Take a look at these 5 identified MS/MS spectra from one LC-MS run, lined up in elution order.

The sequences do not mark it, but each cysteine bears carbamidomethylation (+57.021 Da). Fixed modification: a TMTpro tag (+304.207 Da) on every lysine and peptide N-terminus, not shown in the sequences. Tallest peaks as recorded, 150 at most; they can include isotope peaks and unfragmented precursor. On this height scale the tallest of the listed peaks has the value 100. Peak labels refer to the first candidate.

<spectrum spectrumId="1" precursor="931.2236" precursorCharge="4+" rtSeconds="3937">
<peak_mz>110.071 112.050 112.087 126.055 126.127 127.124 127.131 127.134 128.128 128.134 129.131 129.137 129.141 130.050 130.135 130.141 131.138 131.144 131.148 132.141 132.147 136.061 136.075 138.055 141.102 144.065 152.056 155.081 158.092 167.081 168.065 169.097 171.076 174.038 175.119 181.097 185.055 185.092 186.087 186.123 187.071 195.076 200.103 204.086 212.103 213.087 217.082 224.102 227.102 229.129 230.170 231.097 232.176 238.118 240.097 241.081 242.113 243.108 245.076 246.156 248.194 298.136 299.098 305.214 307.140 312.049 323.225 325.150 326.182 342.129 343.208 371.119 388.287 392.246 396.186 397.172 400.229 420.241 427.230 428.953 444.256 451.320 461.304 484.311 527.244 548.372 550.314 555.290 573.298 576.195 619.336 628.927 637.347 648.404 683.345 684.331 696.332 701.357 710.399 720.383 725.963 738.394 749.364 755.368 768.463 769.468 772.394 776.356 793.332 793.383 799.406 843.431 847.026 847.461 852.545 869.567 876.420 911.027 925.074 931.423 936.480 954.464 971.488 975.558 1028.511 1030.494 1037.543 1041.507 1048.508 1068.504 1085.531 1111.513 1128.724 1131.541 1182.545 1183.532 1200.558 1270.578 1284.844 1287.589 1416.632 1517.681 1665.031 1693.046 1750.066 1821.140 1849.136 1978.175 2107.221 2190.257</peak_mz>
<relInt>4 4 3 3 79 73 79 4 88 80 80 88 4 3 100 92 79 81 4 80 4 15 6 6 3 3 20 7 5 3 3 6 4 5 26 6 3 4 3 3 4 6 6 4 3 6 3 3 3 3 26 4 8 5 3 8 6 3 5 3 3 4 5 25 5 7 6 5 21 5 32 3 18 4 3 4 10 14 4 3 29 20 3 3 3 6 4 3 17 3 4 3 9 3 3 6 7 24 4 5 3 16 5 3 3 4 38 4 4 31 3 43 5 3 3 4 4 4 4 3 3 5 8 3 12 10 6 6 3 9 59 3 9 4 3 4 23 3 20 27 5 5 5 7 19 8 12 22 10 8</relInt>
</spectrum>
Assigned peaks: 175.119 = y1 +R, 246.156 = y2 +A, 343.208 = y3 +P, 444.256 = y4 +T, 573.298 = y5 +E, 701.357 = y6 +Q, 772.394 = y7 +A, 843.431 = y8 +A, 971.488 = y9 +Q, 1028.511 = y10 +G, 1085.531 = y11 +G, 1200.558 = y12 +N(deam), 1287.589 = y13 +S, 1416.632 = y14 +E, 1517.681 = y15 +T, 420.241 = b1 +D, 852.545 = b2 +K, 1284.844 = b3 +K, 428.953 = b3 3+, 461.304 = b4 3+ +P, 158.092 = y1-NH3, 229.129 = y2-NH3, 326.182 = y3-NH3, 427.230 = y4-NH3, 555.290 = y5-H2O, 683.345 = y6-H2O, 684.331 = y6-NH3, 755.368 = y7-NH3, 954.464 = y9-NH3, 1068.504 = y11-NH3, 1182.545 = y12-H2O, 1183.532 = y12-NH3, 725.963 = b5-H3PO4 2+, 1693.046 = b7-H3PO4, 847.026 = b7-H3PO4 2+, 1750.066 = b8-H3PO4, 1849.136 = b9-H3PO4, 925.074 = b9-H3PO4 2+, 1978.175 = b10-H3PO4, 2107.221 = b11-H3PO4, 392.246 = a1, 141.102 = int PA-CO, 169.097 = int PA, 186.087 = int GQ, 187.071 = int EG, 200.103 = int QA, 213.087 = int ET-H2O, 217.082 = int ES, 231.097 = int ET, 243.108 = int GGQ, 112.087 = immonium R-NH3, 305.214 = cleaved tag, 126.127 = reporter, 127.124 = reporter, 127.131 = reporter, 127.134 = reporter, 128.128 = reporter, 128.134 = reporter, 129.131 = reporter, 129.137 = reporter, 129.141 = reporter, 130.135 = reporter, 130.141 = reporter, 131.138 = reporter, 131.144 = reporter, 131.148 = reporter, 132.141 = reporter, 132.147 = reporter
Suggested sequence: DKKPS(ph)LEGVEETESN(deam)GGQAAQETPAR
Estimated confidence: fairly high

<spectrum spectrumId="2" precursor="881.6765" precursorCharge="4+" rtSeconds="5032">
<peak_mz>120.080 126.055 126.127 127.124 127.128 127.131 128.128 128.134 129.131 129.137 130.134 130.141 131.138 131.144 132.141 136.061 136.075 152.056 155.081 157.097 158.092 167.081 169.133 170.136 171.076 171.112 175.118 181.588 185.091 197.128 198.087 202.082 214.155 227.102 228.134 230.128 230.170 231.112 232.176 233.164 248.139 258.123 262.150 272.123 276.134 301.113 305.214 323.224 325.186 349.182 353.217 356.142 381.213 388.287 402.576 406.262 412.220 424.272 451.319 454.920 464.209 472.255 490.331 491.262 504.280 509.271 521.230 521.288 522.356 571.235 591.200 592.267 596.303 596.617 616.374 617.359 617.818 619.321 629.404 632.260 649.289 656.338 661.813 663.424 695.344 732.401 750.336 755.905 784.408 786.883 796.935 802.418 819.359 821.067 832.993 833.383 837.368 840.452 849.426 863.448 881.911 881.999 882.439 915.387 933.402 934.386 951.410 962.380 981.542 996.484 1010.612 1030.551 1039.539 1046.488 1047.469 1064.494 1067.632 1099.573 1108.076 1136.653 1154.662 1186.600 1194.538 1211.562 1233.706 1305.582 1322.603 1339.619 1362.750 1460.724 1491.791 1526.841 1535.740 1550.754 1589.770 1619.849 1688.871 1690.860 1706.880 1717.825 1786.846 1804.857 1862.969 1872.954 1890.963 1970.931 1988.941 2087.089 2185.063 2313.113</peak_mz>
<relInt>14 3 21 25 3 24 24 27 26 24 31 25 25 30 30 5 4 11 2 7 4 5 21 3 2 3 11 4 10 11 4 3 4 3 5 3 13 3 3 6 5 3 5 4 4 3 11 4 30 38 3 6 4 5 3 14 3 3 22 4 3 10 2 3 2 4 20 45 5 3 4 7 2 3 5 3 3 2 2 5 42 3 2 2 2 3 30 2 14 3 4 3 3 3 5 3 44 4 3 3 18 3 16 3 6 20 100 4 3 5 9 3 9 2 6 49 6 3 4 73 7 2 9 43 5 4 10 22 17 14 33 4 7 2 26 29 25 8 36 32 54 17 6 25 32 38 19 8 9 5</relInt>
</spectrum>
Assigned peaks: 175.118 = y1 +R, 262.150 = y2 +S, 349.182 = y3 +S, 464.209 = y4 +D, 521.230 = y5 +G, 592.267 = y6 +A, 649.289 = y7 +G, 750.336 = y8 +T, 837.368 = y9 +S, 951.410 = y10 +N, 1064.494 = y11 +I, 1211.562 = y12 +F, 1339.619 = y13 +Q, 1535.740 = y15 +PV, 406.262 = b1 +T, 521.288 = b2 +N(deam), 1010.612 = b4 +GK, 1067.632 = b5 +G, 617.818 = b6 2+ +S(ph), 1460.724 = b8 +PE, 1589.770 = b9 +E, 1717.825 = b10 +Q, 1804.857 = b11 +S, 1988.941 = b13 +PS, 2185.063 = b15 +PV, 2313.113 = b16 +Q, 158.092 = y1-NH3, 632.260 = y7-NH3, 819.359 = y9-H2O, 933.402 = y10-H2O, 934.386 = y10-NH3, 1046.488 = y11-H2O, 1047.469 = y11-NH3, 1194.538 = y12-NH3, 1322.603 = y13-NH3, 1136.653 = b6-H3PO4, 1233.706 = b7-H3PO4, 617.359 = b7-H3PO4 2+, 1362.750 = b8-H3PO4, 1491.791 = b9-H3PO4, 1619.849 = b10-H3PO4, 1706.880 = b11-H3PO4, 1786.846 = b11-H2O, 1890.963 = b13-H3PO4, 1970.931 = b13-H2O, 2087.089 = b15-H3PO4, 1108.076 = b16-H3PO4 2+, 157.097 = int SP-CO, 167.081 = int SP-H2O, 169.133 = int PV-CO, 185.091 = int SP, 197.128 = int PV, 202.082 = int NS, 227.102 = int PE, 228.134 = int VQ, 248.139 = int QF-CO, 272.123 = int SPS, 276.134 = int QF, 301.113 = int GAGD, 325.186 = int PVQ, 356.142 = int PEE, 381.213 = int PSPV, 412.220 = int SPVQ, 472.255 = int PVQF, 490.331 = int GK, 509.271 = int PSPVQ, 571.235 = int PEEQS, 656.338 = int PSPVQF, 120.080 = immonium F, 305.214 = cleaved tag, 126.127 = reporter, 127.124 = reporter, 127.128 = reporter, 127.131 = reporter, 128.128 = reporter, 128.134 = reporter, 129.131 = reporter, 129.137 = reporter, 130.134 = reporter, 130.141 = reporter, 131.138 = reporter, 131.144 = reporter, 132.141 = reporter, 170.136 = int PV-CO M+1
Suggested sequence: TN(deam)GKGS(ph)PEEQSPSPVQFINSTGAGDSSR
Estimated confidence: fairly high

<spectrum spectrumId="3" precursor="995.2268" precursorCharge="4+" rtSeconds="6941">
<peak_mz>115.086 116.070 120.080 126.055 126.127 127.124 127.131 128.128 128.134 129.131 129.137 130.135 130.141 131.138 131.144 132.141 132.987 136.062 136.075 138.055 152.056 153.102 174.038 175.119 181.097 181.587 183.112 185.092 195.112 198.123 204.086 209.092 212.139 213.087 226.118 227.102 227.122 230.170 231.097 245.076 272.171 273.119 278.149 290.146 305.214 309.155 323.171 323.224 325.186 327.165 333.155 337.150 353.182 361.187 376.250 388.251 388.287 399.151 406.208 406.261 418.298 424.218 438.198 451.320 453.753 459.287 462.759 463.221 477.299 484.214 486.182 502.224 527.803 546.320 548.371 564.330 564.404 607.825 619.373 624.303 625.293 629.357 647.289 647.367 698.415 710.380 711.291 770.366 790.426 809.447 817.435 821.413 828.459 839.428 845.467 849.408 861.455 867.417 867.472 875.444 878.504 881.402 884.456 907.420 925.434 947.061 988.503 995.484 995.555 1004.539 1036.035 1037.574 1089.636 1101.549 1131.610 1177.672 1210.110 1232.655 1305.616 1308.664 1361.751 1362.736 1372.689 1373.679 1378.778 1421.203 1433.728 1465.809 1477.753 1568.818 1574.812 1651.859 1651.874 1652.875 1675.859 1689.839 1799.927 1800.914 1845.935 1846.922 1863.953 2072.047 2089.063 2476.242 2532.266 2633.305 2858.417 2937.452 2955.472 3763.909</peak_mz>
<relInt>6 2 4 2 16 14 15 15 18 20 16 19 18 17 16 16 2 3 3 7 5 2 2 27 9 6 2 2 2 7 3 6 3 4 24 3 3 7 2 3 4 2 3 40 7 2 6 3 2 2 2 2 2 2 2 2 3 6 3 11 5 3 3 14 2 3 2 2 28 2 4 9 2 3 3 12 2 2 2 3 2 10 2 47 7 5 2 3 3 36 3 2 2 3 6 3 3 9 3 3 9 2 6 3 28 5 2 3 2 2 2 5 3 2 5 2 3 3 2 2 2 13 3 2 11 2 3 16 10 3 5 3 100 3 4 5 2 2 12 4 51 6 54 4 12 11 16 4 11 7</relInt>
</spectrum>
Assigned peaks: 175.119 = y1 +R, 290.146 = y2 +D, 502.224 = y4 +PD, 527.803 = y9 2+, 1378.778 = y12 +PQV, 1465.809 = y13 +S, 1651.874 = y15 +GE, 1863.953 = y17 +PN(deam), 2089.063 = y19 +PQ, 2532.266 = y24, 406.261 = b1 +T, 477.299 = b2 +A, 564.330 = b3 +S, 273.119 = y2-NH3, 484.214 = y4-H2O, 867.472 = y7-NH3, 1037.574 = y9-NH3, 1361.751 = y12-NH3, 817.435 = y15-H2O 2+, 875.444 = y16-NH3 2+, 1845.935 = y17-H2O, 2072.047 = y19-NH3, 1036.035 = y19-H2O 2+, 2937.452 = y28-H3PO4, 459.287 = b2-H2O, 546.320 = b3-H2O, 647.367 = b4-H2O, 845.467 = b6-H3PO4, 925.434 = b6-H2O, 1689.839 = b30-H3PO4 2+, 185.092 = int SP, 195.112 = int PP, 198.123 = int PQ-CO, 209.092 = int EP-H2O, 213.087 = int PN(deam), 226.118 = int PQ, 227.102 = int EP, 323.171 = int PPQ, 325.186 = int PQV, 399.151 = int PN(deam)GE, 438.198 = int PQPN(deam), 486.182 = int PN(deam)GES, 305.214 = cleaved tag, 126.127 = reporter, 127.124 = reporter, 127.131 = reporter, 128.128 = reporter, 128.134 = reporter, 129.131 = reporter, 129.137 = reporter, 130.135 = reporter, 130.141 = reporter, 131.138 = reporter, 131.144 = reporter, 132.141 = reporter, 227.122 = int PQ M+1, 1652.875 = y15 M+1
Suggested sequence: TASTPT(ph)PPQT(ph)GGSLEPQPN(deam)GESPQVAVIIRPDDR
Estimated confidence: fairly high

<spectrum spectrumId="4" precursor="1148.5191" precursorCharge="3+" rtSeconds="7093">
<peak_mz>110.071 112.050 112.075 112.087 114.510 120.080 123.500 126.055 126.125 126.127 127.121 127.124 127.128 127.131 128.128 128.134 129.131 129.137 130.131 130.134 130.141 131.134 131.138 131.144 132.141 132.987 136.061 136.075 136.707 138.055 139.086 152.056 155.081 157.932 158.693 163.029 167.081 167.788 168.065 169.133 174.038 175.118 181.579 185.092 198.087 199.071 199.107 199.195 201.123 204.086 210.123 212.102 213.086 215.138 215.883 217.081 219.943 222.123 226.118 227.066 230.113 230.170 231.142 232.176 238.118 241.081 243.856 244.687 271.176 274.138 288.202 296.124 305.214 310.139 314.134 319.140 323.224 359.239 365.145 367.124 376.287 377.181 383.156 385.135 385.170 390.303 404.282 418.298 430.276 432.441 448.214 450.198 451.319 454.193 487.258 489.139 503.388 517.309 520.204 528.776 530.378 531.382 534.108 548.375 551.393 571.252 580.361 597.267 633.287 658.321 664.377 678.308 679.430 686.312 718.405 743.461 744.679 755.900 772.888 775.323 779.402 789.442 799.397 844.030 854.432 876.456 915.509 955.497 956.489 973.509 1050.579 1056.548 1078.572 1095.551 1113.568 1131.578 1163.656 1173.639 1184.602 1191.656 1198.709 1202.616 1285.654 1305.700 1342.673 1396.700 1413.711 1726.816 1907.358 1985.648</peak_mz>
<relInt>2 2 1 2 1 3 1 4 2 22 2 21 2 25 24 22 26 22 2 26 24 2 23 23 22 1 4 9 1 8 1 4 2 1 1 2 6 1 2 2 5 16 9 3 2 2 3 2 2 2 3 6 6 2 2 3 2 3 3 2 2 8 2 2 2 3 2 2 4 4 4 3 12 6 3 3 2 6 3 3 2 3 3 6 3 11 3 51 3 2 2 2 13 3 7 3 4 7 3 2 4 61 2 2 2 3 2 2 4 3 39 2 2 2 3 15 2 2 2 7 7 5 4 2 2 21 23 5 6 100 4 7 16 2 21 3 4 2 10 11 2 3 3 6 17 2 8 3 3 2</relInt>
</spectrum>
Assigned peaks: 175.118 = y1 +R, 288.202 = y2 +L, 359.239 = y3 +A, 430.276 = y4 +A, 517.309 = y5 +S, 664.377 = y6 +F, 779.402 = y7 +D, 876.456 = y8 +P, 973.509 = y9 +P, 487.258 = y9 2+, 1131.578 = y11 +GT, 1202.616 = y12 +A, 418.298 = b1 +L, 531.382 = b2 +L, 743.461 = b4 +PN(deam), 915.509 = b6 +GD, 271.176 = y2-NH3, 955.497 = y9-H2O, 956.489 = y9-NH3, 1056.548 = y10-H2O, 528.776 = y10-H2O 2+, 1113.568 = y11-H2O, 1184.602 = y12-H2O, 1285.654 = y13-H2O, 1342.673 = y14-H2O, 1413.711 = y15-H2O, 390.303 = a1, 503.388 = a2, 167.081 = int PS-H2O, 185.092 = int PS, 199.071 = int SE-H2O, 199.107 = int TP, 212.102 = int AGT-H2O, 213.086 = int PN(deam), 217.081 = int SE, 230.113 = int AGT, 296.124 = int PSE-H2O, 310.139 = int PPD, 314.134 = int PSE, 377.181 = int FSAA, 385.135 = int PN(deam)GD, 385.170 = int PSEA, 112.087 = immonium R-NH3, 120.080 = immonium F, 136.075 = immonium Y, 305.214 = cleaved tag, 126.125 = reporter, 126.127 = reporter, 127.121 = reporter, 127.124 = reporter, 127.128 = reporter, 127.131 = reporter, 128.128 = reporter, 128.134 = reporter, 129.131 = reporter, 129.137 = reporter, 130.131 = reporter, 130.134 = reporter, 130.141 = reporter, 131.134 = reporter, 131.138 = reporter, 131.144 = reporter, 132.141 = reporter
Suggested sequence: LLPN(deam)GDY(ph)LNM(ox)S(ph)PSEAGTAGTPPDFSAALR
Estimated confidence: fairly high

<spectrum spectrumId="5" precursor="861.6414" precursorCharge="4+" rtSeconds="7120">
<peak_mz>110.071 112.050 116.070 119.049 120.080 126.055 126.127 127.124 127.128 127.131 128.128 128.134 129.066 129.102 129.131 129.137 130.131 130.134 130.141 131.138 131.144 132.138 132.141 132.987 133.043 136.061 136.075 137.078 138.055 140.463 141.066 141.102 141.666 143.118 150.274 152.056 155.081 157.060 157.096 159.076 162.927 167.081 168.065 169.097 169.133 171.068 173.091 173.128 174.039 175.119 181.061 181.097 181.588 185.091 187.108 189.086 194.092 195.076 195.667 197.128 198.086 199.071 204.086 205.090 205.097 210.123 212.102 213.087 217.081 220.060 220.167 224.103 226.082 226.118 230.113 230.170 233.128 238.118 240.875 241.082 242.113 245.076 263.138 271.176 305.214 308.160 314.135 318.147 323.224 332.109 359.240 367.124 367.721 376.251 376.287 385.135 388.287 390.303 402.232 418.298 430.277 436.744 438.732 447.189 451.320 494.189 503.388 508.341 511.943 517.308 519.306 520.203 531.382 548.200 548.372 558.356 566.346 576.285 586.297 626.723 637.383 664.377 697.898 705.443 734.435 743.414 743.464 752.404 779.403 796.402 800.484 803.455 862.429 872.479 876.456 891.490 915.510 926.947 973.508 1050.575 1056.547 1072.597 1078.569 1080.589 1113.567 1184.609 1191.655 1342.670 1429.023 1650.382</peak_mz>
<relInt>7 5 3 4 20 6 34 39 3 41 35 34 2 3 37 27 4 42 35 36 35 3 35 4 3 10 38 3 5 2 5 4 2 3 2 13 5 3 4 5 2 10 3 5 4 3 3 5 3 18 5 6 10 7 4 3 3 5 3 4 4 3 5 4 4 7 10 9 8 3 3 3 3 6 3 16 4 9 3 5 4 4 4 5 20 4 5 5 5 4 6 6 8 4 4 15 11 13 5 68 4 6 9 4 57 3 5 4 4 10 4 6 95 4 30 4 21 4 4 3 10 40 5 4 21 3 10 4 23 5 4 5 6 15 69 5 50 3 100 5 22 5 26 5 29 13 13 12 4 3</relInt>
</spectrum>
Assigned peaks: 175.119 = y1 +R, 359.240 = y3 +AL, 430.277 = y4 +A, 517.308 = y5 +S, 664.377 = y6 +F, 779.403 = y7 +D, 876.456 = y8 +P, 438.732 = y8 2+, 973.508 = y9 +P, 418.298 = b1 +L, 531.382 = b2 +L, 743.464 = b4 +PN(deam), 800.484 = b5 +G, 915.510 = b6 +D, 271.176 = y2-NH3, 1056.547 = y10-H2O, 1113.567 = y11-H2O, 1184.609 = y12-H2O, 1342.670 = y14-H2O, 390.303 = a1, 503.388 = a2, 129.066 = int AG, 141.066 = int GT-H2O, 155.081 = int TA-H2O, 157.096 = int PS-CO, 159.076 = int GT, 167.081 = int PS-H2O, 173.091 = int TA, 185.091 = int PS, 189.086 = int SE-CO, 199.071 = int SE-H2O, 212.102 = int AGT-H2O, 213.087 = int PN(deam), 217.081 = int SE, 230.113 = int AGT, 314.135 = int PSE, 385.135 = int PN(deam)GD, 447.189 = int PDFS, 120.080 = immonium F, 136.075 = immonium Y, 305.214 = cleaved tag, 126.127 = reporter, 127.124 = reporter, 127.128 = reporter, 127.131 = reporter, 128.128 = reporter, 128.134 = reporter, 129.131 = reporter, 129.137 = reporter, 130.131 = reporter, 130.134 = reporter, 130.141 = reporter, 131.138 = reporter, 131.144 = reporter, 132.138 = reporter, 132.141 = reporter, 137.078 = immonium Y M+1
Suggested sequence: LLPN(deam)GDY(ph)LNM(ox)S(ph)PSEAGTAGTPPDFSAALR
Estimated confidence: fairly high

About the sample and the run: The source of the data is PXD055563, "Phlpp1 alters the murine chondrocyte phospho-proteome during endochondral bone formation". Biological source: Mus musculus. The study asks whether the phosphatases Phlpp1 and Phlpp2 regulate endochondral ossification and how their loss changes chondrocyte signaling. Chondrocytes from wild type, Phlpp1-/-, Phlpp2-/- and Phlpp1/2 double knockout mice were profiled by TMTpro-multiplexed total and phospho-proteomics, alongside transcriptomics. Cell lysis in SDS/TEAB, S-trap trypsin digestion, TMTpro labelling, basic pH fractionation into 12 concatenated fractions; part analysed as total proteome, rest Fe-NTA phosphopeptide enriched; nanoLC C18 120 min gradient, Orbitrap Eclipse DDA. Experimental condition: material: chondrocytes; extract: phosphopeptide enriched (Fe-NTA); fraction: 07. Proteolysis was carried out with trypsin.